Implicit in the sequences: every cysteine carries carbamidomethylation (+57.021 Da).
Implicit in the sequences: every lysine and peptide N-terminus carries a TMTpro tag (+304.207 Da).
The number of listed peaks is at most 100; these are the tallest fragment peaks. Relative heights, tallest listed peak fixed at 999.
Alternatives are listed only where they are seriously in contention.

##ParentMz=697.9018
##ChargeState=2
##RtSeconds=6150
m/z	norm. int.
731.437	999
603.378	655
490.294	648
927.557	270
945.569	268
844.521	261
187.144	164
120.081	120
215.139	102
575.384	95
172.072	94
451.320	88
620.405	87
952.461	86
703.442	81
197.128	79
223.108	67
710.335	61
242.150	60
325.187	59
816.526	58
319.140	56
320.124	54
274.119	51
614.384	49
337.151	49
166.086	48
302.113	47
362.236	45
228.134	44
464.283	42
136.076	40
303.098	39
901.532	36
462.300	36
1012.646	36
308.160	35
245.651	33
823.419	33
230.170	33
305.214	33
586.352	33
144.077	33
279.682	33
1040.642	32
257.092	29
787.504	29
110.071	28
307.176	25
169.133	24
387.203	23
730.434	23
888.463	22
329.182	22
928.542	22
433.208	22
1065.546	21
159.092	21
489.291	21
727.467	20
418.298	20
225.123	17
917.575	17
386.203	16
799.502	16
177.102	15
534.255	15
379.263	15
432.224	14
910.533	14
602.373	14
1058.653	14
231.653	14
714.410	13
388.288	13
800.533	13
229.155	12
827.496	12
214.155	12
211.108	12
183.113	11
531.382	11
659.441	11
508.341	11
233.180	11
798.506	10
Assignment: GQIQITINGF - high, 99%
Mods: only the fixed ones
Monoisotopic mass: 1393.7890 Da
Error: +0.0 ppm
Species: Rattus norvegicus
Fragment ions:
imm. F: 120.081
internal NG-CO: 144.077
y1: 166.086
internal NG: 172.072
internal IT-CO: 187.144
internal IT-H2O: 197.128
internal QI-CO: 214.155
internal IT: 215.139
y2: 223.108
internal IN: 228.134
internal QI: 242.150
tag ion: 305.214
y3-H2O: 319.140
y3-NH3: 320.124
internal TIN: 329.182
y3: 337.151
b1: 362.236
internal TING: 386.203
y4-H2O: 432.224
y4-NH3: 433.208
a2: 462.300
b2: 490.294
y5-NH3: 534.255
a3: 575.384
b3-NH3: 586.352
b3: 603.378
a4: 703.442
b4-NH3: 714.410
b4: 731.437
a5: 816.526
b5-NH3: 827.496
b5: 844.521
a6: 917.575
b6-H2O: 927.557
b6-NH3: 928.542
b6: 945.569
b7-H2O: 1040.642
b7: 1058.653

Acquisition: Organism(s): Rattus norvegicus. The sample: material: hippocampus; time: young adult (8 weeks old at start); tmt mix: ethanol gavage and water gavage rats; fraction: 8. The enzyme used for digestion was trypsin. The instrument used was Q Exactive HF.